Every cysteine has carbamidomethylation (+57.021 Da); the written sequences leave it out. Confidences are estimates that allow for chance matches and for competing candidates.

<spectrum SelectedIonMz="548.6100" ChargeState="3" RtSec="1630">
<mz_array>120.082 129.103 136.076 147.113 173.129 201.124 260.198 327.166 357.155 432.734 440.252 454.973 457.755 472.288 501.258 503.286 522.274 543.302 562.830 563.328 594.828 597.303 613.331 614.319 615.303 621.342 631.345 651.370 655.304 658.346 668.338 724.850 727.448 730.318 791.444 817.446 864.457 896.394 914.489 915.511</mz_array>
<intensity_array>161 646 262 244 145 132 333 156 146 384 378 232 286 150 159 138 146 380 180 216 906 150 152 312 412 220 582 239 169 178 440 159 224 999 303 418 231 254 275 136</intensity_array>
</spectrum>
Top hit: GRTWNDPSVQQDIK (99%)
Modified residues: none; Precursor mass error: +1.1 ppm; Matched intensity: 39%; From protein: Endoplasmic reticulum chaperone BiP (HSPA5, P11021); Protein positions: 100-113; Organism: Homo sapiens
Explained peaks:
129.103  y1-H2O
631.345  y5
817.446  y7
615.303  b5
260.198  y2
614.319  y5-NH3
457.755  y8++
914.489  y8
896.394  b8-H2O
147.113  y1
655.304  int PSVQQD
501.258  b4
613.331  y5-H2O
357.155  b6-NH3++
503.286  y4

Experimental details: The analysed material came from Homo sapiens. Ions fragmented via HCD.